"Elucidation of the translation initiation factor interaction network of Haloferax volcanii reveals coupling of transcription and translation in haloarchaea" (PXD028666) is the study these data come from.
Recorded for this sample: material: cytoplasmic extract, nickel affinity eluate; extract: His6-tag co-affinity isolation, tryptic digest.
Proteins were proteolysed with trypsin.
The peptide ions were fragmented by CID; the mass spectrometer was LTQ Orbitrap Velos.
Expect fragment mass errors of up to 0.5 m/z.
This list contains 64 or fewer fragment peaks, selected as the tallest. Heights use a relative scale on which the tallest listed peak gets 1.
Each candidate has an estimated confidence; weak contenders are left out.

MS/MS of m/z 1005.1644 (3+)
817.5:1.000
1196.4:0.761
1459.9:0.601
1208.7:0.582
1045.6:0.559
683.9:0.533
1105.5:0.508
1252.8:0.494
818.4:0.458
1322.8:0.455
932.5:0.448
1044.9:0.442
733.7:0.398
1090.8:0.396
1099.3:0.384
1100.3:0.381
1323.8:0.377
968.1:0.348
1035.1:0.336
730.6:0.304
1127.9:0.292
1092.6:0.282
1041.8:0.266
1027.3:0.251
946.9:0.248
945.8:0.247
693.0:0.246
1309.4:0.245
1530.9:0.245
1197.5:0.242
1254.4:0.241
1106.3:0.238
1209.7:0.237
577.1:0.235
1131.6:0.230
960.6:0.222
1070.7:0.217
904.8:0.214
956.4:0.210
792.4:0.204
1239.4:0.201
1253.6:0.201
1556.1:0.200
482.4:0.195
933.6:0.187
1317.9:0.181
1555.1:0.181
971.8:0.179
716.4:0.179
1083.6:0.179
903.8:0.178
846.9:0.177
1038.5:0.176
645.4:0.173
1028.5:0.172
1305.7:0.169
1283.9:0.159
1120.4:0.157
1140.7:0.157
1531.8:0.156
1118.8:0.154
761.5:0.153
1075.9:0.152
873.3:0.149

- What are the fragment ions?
  y5 = 645.4, y6 = 716.4, y7 = 817.5, y8 = 932.5, y9 = 1045.6, y10 = 1208.7, y11 = 1322.8, y12 = 1459.9, y12(2+) = 730.6, y13 = 1530.9, y20(2+) = 1127.9, y21(2+) = 1196.4, y22(2+) = 1252.8, y23(2+) = 1309.4, y23(3+) = 873.3, b12 = 1283.9, b13(2+) = 693.0, b16(2+) = 846.9, b17(2+) = 903.8, b19(2+) = 1041.8, b20(2+) = 1099.3, y11-17 = 1305.7, y20-18(2+) = 1118.8, b13-18(2+) = 683.9, b21-18(2+) = 1140.7, a5 = 482.4, y7 iso1 = 818.4, y8 iso1 = 933.6, y10 iso1 = 1209.7, y11 iso1 = 1323.8, y13 iso1 = 1531.8

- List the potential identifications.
  LGPEILHADHSITVAHNYLDTAGYSRY, 99%